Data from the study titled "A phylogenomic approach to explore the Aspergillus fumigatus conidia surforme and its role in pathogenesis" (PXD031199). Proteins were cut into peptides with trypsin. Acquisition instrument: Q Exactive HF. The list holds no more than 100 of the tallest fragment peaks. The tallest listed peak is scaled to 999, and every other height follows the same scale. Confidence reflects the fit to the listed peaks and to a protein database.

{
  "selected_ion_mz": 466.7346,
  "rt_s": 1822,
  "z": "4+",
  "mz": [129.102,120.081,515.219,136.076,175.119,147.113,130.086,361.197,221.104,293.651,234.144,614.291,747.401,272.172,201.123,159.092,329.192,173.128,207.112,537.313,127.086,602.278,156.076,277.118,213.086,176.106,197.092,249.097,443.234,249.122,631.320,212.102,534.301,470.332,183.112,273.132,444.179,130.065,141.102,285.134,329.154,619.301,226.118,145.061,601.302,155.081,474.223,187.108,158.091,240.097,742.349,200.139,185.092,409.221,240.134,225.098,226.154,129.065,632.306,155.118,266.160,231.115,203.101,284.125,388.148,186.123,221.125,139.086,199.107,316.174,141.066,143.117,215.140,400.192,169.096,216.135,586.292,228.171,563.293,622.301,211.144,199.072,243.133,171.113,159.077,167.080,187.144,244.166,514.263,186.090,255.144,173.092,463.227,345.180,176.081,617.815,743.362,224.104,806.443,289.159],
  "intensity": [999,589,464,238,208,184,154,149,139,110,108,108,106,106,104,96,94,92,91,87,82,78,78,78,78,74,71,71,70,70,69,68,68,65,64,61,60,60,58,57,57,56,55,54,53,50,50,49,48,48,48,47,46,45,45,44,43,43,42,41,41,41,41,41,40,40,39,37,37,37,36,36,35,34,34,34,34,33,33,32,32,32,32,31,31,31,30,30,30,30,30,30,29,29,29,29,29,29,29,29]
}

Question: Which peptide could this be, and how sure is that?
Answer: ADRGDVQFEVKQQESK, 99%

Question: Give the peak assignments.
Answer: y1 = 147.113, y2 = 234.144, y5 = 619.301, y6 = 747.401, b4 = 400.192, b5 = 515.219, b6 = 614.291, b7 = 742.349, y1-H2O = 129.102, y1-NH3 = 130.086, y2-H2O = 216.135, y3-H2O = 345.180, y3-H2O++ = 173.092, y4-NH3 = 474.223, y5-H2O = 601.302, y5-NH3 = 602.278, a2 = 159.077, a6 = 586.292, internal DRG = 329.154, internal KQQE = 514.263, immonium F = 120.081

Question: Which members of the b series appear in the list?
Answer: b4, b5, b6 and b7.

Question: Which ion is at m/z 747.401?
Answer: For m/z 747.401, the assignment is y6: the last 6 residues (KQQESK), charge 1+.

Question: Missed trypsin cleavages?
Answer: 2 found, after R3 and K11.